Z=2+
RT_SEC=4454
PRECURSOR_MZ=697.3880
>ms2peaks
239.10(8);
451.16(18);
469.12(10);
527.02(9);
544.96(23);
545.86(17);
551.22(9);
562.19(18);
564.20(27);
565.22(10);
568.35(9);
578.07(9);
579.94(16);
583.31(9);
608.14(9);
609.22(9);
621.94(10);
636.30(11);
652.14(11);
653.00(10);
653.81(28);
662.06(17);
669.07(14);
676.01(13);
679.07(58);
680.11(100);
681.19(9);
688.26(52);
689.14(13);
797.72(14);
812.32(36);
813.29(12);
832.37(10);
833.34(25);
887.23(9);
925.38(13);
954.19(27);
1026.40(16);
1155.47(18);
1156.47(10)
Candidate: [Delta:H(2)C(2)]-VLETILHSEQAK [35%]
Annotated peaks:
ion	m/z
y5	562.19
y7	812.32
y8	925.38
y9	1026.40
y10	1155.47
b2	239.10
b4	469.12
b7	832.37
b4-H2O	451.16
b5-H2O	564.20
p-H2O^2	688.26
b5-H2O 13C	565.22
y7 13C	813.29
y10 13C	1156.47

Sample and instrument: organism=Escherichia coli. Experimental condition: method: C18 nanoLC, Orbitrap Fusion Lumos, positive mode, DDA CID. The proteins had been digested by trypsin. Spectra were acquired by CID fragmentation. The fragment scans are low resolution (about ±0.5 m/z).